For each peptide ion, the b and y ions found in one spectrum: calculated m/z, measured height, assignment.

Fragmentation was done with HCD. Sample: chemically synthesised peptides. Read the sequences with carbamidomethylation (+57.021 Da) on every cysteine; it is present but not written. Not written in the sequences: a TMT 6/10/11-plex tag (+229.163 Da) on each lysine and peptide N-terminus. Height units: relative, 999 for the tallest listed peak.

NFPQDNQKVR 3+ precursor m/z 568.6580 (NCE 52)
175.119 390 y1
274.187 60 y2
344.213 999 b1
437.277 80 y5++
491.282 529 b2
588.334 20 b3
607.346 30 y8++
631.445 20 y3
831.420 40 b5
873.547 30 y5
945.463 10 b6
1213.685 20 y8

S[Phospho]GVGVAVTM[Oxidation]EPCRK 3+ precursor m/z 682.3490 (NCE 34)
266.692 50 y2++
346.707 10 y3++
376.276 160 y1
395.234 999 y4++
397.169 450 b1
454.190 40 b2
459.755 80 y5++
533.273 20 y6++
553.258 190 b3
583.797 80 y7++
610.280 60 b4
668.849 140 y9++
709.348 110 b5
718.384 50 y10++
746.894 210 y11++
780.385 110 b6
789.460 50 y4
796.429 50 y12++
824.939 190 y13++
835.386 10 b13++
879.454 60 b7
918.503 10 y5
1166.586 10 y7

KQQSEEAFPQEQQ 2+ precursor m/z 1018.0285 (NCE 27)
147.076 40 y1
275.135 70 y2
404.178 40 y3
532.236 10 y4
587.428 40 b1
594.835 30 b6++
629.289 999 y5
703.888 290 b8++
715.487 20 b2
752.414 40 b9++
776.357 130 y6
816.443 150 b10++
843.545 30 b3
847.394 20 y7
880.965 300 b11++
930.577 20 b4
944.994 440 b12++
1059.620 50 b5
1188.662 70 b6
1259.700 130 b7
1406.768 509 b8
1631.879 20 b10
1760.922 20 b11

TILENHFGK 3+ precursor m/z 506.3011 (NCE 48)
331.218 999 b1
359.216 20 y4++
376.276 200 y1
433.297 949 y2
444.302 869 b2
557.386 450 b3
580.366 400 y3
686.429 400 b4
717.424 20 y4
800.472 160 b5

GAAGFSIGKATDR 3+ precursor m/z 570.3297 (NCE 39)
120.081 320 Imm-F
175.119 999 y1
287.192 190 b1
290.146 70 y2
358.229 260 b2
391.194 50 y3
410.248 20 y5++
429.266 260 b3
438.759 60 y6++
462.231 110 y4
486.287 589 b4
495.301 50 y7++
538.817 40 y8++
612.351 30 y9++
624.379 120 b9++
633.356 410 b5
640.862 70 y10++
659.898 40 b10++
676.380 110 y11++
710.422 30 b11++
711.899 60 y12++
720.388 460 b6
767.935 310 b12++
819.489 40 y5
833.472 100 b7
876.510 140 y6
890.493 90 b8
989.594 40 y7
1076.626 90 y8
1223.695 40 y9
1280.716 80 y10
1351.753 40 y11

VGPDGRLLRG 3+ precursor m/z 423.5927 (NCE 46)
232.140 170 y2
307.708 350 y5++
329.239 460 b1
336.219 500 y6++
345.224 350 y3
386.260 999 b2
406.235 140 b6++
458.309 719 y4
598.340 230 b4

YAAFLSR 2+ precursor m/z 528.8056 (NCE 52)
175.119 819 y1
262.151 150 y2
375.235 80 y3
393.234 559 b1
464.271 999 b2
522.303 40 y4
535.308 909 b3
593.341 30 y5
664.378 40 y6
682.376 100 b4

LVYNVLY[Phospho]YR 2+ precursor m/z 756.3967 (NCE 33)
175.119 589 y1
338.182 120 y2
343.254 999 b1
442.323 709 b2
581.212 140 y3
605.386 220 b3
694.296 150 y4
719.429 410 b4
793.364 140 y5
818.497 400 b5
907.407 160 y6
931.581 210 b6
1070.471 350 y7
1169.539 330 y8
1174.611 120 b7
1337.674 100 b8

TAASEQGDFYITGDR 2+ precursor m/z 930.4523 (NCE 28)
175.119 659 y1
331.218 370 b1
347.167 70 y3
402.255 310 b2
448.215 160 y4
473.292 350 b3
560.324 160 b4
561.299 90 y5
689.367 310 b5
724.362 60 y6
817.425 210 b6
871.431 999 y7
874.447 60 b7
989.474 889 b8
1043.479 140 y9
1136.542 150 b9
1171.538 200 y10
1299.605 180 b10
1300.580 130 y11
1387.612 200 y12
1412.690 150 b11
1458.650 150 y13
1513.737 30 b12
1529.687 150 y14
1685.786 140 b14